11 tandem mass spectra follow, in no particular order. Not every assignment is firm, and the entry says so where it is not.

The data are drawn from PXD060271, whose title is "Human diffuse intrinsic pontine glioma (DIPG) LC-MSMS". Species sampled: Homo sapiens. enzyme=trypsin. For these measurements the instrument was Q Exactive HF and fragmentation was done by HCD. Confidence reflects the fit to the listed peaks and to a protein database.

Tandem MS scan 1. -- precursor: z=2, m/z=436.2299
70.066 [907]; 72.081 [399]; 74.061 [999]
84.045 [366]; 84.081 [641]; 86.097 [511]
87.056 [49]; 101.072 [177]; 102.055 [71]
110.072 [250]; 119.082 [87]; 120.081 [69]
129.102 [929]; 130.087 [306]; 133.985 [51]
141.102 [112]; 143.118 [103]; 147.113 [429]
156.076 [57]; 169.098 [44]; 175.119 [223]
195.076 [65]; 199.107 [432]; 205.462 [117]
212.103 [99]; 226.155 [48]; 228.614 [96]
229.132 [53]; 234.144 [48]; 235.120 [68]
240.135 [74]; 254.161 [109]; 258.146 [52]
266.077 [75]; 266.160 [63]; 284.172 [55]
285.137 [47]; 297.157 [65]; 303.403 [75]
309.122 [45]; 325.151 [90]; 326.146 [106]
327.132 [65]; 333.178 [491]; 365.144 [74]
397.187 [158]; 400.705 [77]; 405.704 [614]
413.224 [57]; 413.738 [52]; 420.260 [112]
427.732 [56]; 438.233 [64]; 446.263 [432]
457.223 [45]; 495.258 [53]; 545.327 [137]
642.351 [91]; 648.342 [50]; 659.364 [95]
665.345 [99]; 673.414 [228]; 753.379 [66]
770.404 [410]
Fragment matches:
* 72.081 = immonium V
* 74.061 = a1
* 84.045 = immonium E-H2O
* 84.081 = immonium K-NH3
* 86.097 = immonium L/I
* 87.056 = immonium N
* 102.055 = immonium E
* 129.102 = y1-H2O
* 130.087 = y1-NH3
* 147.113 = y1
* 195.076 = b2-H2O
* 258.146 = y2-H2O
* 309.122 = b3-H2O
* 325.151 = int. Q(-nh3)NV
* 327.132 = b3
* 333.178 = y3
* 438.233 = int. Q(-nh3)NVL
* 446.263 = y4
* 545.327 = y5
* 642.351 = y6-NH3
* 659.364 = y6
* 753.379 = y7-NH3
* 770.404 = y7
Match: TQ(-nh3)NVLGEK
Certainty: uncertain
Close rivals: TQN(-nh3)VLGEK [outside chance]
The doubt is over which residue is modified.

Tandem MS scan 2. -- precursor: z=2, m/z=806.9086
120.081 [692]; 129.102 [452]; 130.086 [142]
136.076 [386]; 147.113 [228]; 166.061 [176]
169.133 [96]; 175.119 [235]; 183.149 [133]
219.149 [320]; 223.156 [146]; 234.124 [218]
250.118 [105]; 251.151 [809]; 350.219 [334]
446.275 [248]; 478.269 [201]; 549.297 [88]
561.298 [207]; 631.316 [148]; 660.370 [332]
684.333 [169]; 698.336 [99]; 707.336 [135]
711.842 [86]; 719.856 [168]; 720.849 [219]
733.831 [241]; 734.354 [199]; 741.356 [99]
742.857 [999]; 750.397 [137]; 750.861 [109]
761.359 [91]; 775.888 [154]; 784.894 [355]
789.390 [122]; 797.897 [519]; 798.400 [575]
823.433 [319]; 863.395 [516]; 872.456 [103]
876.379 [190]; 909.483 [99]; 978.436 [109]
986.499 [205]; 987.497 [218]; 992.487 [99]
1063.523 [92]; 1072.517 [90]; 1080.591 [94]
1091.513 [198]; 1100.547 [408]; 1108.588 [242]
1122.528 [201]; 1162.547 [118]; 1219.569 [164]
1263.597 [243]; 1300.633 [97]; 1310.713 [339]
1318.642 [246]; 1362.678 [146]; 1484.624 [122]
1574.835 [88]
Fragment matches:
* 129.102 = y1-H2O
* 130.086 = y1-NH3
* 136.076 = immonium Y
* 147.113 = y1
* 223.156 = a2
* 251.151 = b2
* 350.219 = b3
* 478.269 = y4
* 698.336 = b12 2+
* 741.356 = y13-H2O 2+
* 797.897 = parent-H2O 2+
* 798.400 = parent-NH3 2+
* 1091.513 = y9
* 1162.547 = y10
* 1263.597 = y11
Match: LHVTALDYLAPYAK plus a calcium ion in place of two protons (+37.947 Da), site not determined
Certainty: probable
Close rivals: none in contention

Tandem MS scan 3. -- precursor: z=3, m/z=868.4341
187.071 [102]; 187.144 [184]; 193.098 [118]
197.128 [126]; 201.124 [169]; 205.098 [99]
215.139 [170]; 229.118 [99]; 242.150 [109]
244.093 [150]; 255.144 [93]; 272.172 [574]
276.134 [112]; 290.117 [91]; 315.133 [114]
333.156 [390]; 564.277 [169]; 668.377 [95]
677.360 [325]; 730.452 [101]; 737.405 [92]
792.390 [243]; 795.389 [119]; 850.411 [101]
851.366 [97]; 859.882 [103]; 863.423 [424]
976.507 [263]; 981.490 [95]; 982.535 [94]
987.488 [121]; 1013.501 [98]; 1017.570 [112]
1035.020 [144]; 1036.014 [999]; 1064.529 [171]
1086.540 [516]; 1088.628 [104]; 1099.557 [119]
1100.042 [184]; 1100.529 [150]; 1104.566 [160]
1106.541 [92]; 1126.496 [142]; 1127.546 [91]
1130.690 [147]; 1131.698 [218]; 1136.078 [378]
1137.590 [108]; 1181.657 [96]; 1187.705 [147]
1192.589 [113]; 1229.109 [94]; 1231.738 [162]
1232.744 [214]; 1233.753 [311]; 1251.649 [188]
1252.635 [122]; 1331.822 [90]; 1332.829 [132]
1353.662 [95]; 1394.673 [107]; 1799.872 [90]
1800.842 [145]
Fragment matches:
* 187.071 = int. AD
* 201.124 = int. VT
* 205.098 = b2
* 229.118 = int. DI
* 242.150 = int. QL
* 255.144 = y2-NH3
* 272.172 = y2
* 276.134 = int. FQ
* 333.156 = b3
* 564.277 = y4
* 677.360 = y5
* 792.390 = y6
* 863.423 = y7
* 976.507 = y8
* 987.488 = y16 2+
* 1036.014 = y17 2+
* 1086.540 = y18 2+
* 1104.566 = y9
* 1126.496 = b10
* 1127.546 = y19-NH3 2+
* 1136.078 = y19 2+
* 1251.649 = y10
Match: FGQVTPMEVDILFQLADLYEPR + a sodium ion in place of a proton (+21.982 Da) (site open)
Certainty: probable
Close rivals: none in contention

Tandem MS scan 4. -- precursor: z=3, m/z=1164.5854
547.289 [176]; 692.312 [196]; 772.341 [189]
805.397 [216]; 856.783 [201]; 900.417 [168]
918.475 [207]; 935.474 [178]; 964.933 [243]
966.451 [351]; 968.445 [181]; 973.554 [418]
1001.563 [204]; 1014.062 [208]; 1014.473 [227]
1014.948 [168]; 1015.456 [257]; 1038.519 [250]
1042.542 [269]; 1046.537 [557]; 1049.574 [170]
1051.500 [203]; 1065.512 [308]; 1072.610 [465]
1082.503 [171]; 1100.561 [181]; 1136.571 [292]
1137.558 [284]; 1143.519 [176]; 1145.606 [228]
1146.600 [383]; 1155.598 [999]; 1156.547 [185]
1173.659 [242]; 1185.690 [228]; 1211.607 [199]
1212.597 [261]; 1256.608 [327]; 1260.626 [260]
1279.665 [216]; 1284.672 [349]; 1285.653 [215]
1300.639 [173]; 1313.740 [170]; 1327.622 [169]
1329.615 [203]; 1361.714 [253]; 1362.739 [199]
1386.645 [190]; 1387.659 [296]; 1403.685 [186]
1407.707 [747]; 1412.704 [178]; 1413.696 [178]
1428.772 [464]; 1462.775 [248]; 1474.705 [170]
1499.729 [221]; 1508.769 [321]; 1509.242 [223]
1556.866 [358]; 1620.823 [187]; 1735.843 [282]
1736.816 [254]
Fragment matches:
* 692.312 = y6
* 805.397 = y7
* 918.475 = y8
* 935.474 = b16 2+
* 1038.519 = b9
* 1046.537 = y10
* 1145.606 = y11
* 1146.600 = y11 isotope
* 1260.626 = y12
* 1279.665 = b11
* 1407.707 = b12
* 1620.823 = y15
* 1735.843 = y16
Match: HTESDKLQVQIQAYLDNVFDVGALLEDAETK via the M+2 peak
Certainty: favoured
Close rivals: HTESDKLQVQIQAYLDN(deam)VFDVGALLEDAETK via the M+1 peak [outside chance]
The extra dalton could be deamidation or an isotope peak.

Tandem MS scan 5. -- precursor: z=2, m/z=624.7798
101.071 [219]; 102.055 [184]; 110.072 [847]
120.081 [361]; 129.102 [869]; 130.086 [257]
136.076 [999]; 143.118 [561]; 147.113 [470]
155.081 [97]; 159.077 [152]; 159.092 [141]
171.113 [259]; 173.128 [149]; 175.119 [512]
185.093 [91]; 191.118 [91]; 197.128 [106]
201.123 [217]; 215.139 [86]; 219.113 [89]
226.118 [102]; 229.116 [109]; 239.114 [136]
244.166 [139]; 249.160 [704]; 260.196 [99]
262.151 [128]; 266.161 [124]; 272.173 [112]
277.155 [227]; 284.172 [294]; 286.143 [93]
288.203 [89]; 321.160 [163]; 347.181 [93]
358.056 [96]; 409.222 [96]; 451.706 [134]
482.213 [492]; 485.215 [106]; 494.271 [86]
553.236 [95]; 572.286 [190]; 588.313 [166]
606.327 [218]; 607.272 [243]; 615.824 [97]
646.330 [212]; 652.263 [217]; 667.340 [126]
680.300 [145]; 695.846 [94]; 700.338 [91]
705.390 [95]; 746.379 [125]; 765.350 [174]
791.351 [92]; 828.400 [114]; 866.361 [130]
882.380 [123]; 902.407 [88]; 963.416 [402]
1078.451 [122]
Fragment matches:
* 101.071 = immonium Q
* 120.081 = immonium F
* 143.118 = a2
* 171.113 = b2
* 175.119 = y1
* 286.143 = b3
* 482.213 = y7 2+
* 680.300 = y5
* 866.361 = y6
* 963.416 = y7
* 1078.451 = y8
Match: AVDPE(cam)DDFQR
Certainty: favoured
Close rivals: none in contention

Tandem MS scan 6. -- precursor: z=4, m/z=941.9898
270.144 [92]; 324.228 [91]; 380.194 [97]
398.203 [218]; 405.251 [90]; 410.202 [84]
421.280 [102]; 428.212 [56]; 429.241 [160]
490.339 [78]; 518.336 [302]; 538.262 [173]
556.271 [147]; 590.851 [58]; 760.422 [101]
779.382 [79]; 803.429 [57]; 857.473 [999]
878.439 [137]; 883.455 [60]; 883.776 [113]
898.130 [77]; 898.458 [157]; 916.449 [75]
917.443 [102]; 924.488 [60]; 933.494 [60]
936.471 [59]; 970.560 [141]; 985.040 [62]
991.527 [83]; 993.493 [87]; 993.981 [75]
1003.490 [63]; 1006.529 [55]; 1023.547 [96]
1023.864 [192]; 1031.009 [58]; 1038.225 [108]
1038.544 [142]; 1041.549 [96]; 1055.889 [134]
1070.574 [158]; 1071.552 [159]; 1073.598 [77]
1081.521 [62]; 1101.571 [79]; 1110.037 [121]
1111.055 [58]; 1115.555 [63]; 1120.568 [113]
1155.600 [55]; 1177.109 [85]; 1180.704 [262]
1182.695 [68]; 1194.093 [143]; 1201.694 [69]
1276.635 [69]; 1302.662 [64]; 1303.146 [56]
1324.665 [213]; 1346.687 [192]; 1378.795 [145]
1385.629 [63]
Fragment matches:
* 270.144 = int. PAT
* 324.228 = int. PLL
* 398.203 = int. PATQ
* 405.251 = int. PPPL
* 410.202 = b5-H2O
* 421.280 = int. PPLL
* 428.212 = b5
* 429.241 = y9 2+
* 518.336 = int. PPPLL
* 538.262 = b6-H2O
* 556.271 = b6
* 590.851 = y12 2+
* 760.422 = y8
* 857.473 = y9
* 970.560 = y10
* 1073.598 = b11
* 1111.055 = y24-H2O 2+
* 1180.704 = y12
* 1346.687 = y29 2+
* 1378.795 = y14
Match: ASPATQPPPLLPPSATGPDATVGGPAPTPLLPPSATASVK, carrying a calcium ion in place of two protons (+37.947 Da) at an undetermined site
Certainty: uncertain
Close rivals: none in contention

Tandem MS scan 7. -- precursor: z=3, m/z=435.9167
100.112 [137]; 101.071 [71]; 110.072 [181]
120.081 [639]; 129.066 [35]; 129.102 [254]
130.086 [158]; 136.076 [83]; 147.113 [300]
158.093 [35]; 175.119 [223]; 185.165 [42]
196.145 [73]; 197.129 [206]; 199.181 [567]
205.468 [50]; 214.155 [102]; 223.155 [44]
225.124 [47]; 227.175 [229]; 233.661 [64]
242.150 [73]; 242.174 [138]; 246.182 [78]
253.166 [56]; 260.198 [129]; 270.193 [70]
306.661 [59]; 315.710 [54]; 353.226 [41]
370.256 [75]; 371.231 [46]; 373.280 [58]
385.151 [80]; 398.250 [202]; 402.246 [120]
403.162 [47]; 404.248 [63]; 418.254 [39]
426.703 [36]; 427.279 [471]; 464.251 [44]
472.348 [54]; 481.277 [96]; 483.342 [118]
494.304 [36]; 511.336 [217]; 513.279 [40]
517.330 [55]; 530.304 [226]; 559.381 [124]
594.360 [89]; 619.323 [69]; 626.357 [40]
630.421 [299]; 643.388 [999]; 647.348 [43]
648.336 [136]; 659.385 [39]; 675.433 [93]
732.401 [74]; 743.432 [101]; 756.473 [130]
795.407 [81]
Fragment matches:
* 101.071 = immonium Q
* 120.081 = immonium F
* 129.102 = y1-H2O
* 130.086 = y1-NH3
* 147.113 = y1
* 197.129 = y3 2+
* 246.182 = y2
* 253.166 = b2-NH3
* 270.193 = b2
* 370.256 = a3
* 398.250 = b3
* 403.162 = int. FN(-nh3)GT
* 483.342 = a4
* 494.304 = y4
* 511.336 = b4
* 648.336 = y6
* 795.407 = y7
Match: LRQIFN(-nh3)GTFVK
Certainty: favoured
Close rivals: none in contention

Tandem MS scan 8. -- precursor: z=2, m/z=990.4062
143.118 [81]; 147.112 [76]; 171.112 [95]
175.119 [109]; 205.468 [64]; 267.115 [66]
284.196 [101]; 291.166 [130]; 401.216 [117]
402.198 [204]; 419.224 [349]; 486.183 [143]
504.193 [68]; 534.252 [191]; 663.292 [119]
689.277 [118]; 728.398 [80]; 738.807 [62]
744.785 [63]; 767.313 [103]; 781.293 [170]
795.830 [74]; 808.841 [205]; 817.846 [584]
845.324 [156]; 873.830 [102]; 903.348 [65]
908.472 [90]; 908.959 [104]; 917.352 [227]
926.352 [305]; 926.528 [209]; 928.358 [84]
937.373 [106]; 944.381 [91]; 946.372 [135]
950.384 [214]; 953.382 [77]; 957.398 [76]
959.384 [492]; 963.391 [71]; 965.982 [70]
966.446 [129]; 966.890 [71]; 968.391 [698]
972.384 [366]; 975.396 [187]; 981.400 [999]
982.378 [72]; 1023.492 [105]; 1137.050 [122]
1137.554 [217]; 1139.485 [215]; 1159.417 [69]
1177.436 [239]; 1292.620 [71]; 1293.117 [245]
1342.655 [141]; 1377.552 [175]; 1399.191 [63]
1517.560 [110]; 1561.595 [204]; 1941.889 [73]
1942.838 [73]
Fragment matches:
* 147.112 = y1
* 291.166 = y3
* 401.216 = y4-H2O
* 402.198 = y4-NH3
* 419.224 = y4
* 534.252 = y5
* 663.292 = y6
* 981.400 = parent-H2O 2+
* 1139.485 = y10
* 1561.595 = b14
Match: S(ph)TDTGVSLPSYEEDQGSK
Certainty: uncertain
Close rivals: STDTGVS(ph)LPSYEEDQGSK [outside chance]; STDT(ph)GVSLPSYEEDQGSK [outside chance]
The doubt is over which residue is modified.

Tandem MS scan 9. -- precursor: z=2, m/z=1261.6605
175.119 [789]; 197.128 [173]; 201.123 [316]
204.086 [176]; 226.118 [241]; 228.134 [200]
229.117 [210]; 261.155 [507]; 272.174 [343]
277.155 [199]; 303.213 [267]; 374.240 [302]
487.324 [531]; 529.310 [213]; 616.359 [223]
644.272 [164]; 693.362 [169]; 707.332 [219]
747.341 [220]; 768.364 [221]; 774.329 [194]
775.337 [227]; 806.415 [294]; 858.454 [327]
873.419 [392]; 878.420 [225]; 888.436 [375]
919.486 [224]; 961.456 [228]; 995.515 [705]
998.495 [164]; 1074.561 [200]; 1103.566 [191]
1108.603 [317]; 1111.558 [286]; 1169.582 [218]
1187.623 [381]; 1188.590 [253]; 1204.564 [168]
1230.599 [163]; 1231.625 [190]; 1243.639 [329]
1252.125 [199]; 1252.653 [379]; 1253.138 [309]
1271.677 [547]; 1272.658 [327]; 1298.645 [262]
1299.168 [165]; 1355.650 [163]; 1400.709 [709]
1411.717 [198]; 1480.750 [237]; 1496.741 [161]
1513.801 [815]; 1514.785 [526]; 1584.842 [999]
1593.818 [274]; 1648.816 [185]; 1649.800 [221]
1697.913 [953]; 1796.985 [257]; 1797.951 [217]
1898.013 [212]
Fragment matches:
* 175.119 = y1
* 201.123 = int. TV
* 277.155 = b2
* 707.332 = b6-H2O
* 806.415 = b7-H2O
* 858.454 = y7
* 919.486 = b8-H2O
* 995.515 = y8
* 1108.603 = y9
* 1252.653 = parent-NH3 2+
* 1271.677 = y10
* 1400.709 = y11
* 1513.801 = y12
* 1584.842 = y13
* 1697.913 = y14
* 1796.985 = y15
* 1898.013 = y16
Match: LYFAETVLALEYLHNYGIVHR via the M+1 peak
Certainty: secure
Close rivals: none in contention

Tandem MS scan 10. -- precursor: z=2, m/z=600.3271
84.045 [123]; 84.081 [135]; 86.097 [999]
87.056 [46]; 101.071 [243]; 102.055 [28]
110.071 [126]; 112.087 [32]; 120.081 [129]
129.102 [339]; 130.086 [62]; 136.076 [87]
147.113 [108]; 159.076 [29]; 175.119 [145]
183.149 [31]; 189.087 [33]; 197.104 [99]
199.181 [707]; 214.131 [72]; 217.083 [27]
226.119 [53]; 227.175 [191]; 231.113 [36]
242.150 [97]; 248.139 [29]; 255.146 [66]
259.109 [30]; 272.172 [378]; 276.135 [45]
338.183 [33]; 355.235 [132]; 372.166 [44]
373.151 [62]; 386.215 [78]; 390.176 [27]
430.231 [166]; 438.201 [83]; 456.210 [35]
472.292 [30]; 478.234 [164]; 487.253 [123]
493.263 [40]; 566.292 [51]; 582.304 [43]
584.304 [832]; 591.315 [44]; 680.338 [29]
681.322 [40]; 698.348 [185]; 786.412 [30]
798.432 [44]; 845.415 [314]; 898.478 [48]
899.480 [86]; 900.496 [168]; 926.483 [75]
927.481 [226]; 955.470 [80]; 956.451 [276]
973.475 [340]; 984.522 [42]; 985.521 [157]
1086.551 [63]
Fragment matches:
* 84.045 = immonium Q-NH3
* 84.081 = immonium K-NH3
* 86.097 = immonium L/I
* 87.056 = immonium N
* 101.071 = immonium Q
* 120.081 = immonium F
* 129.102 = y1-H2O
* 130.086 = y1-NH3
* 147.113 = y1
* 199.181 = a2
* 227.175 = b2
* 242.150 = int. IQ
* 248.139 = int. QF-CO
* 276.135 = int. QF
* 355.235 = b3
* 390.176 = int. QFN
* 430.231 = y3
* 438.201 = int. PGPE(cam)
* 478.234 = y8-H2O 2+
* 487.253 = y4
* 566.292 = y5-H2O
* 584.304 = y5
* 591.315 = parent-H2O 2+
* 680.338 = y6-H2O
* 681.322 = y6-NH3
* 698.348 = y6
* 845.415 = y7
* 955.470 = y8-H2O
* 956.451 = y8-NH3
* 973.475 = y8
* 1086.551 = y9
Match: IIQFNPGPE(cam)K
Certainty: favoured
Close rivals: none in contention

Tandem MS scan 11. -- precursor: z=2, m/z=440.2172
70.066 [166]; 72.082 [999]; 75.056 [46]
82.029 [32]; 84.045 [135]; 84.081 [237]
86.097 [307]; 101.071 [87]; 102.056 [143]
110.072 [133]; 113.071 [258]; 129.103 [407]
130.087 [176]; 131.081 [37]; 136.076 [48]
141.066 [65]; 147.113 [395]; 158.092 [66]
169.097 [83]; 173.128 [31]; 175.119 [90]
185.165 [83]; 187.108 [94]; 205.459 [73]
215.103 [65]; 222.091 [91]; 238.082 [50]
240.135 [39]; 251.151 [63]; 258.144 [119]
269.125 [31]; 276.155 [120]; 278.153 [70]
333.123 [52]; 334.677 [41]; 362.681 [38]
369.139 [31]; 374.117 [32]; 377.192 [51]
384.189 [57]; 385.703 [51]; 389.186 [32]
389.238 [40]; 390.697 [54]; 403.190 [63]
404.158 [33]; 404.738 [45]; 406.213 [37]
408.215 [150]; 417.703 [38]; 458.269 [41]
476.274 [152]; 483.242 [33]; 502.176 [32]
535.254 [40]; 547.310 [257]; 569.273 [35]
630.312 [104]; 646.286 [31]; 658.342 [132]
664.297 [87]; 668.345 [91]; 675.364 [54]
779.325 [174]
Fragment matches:
* 84.045 = immonium E-H2O
* 84.081 = immonium K-NH3
* 86.097 = immonium L/I
* 101.071 = immonium Q
* 102.056 = immonium E
* 129.103 = y1-H2O
* 130.087 = y1-NH3
* 147.113 = y1
* 258.144 = y2-H2O
* 269.125 = b2-CH4SO
* 276.155 = y2
* 333.123 = b2
* 389.238 = y3
* 404.158 = b3
* 408.215 = parent-CH4SO 2+
* 476.274 = y4
* 547.310 = y5
* 658.342 = y6-NH3
* 675.364 = y6
Match: (cam)-M(ox)QASIEK
Certainty: probable
Close rivals: none in contention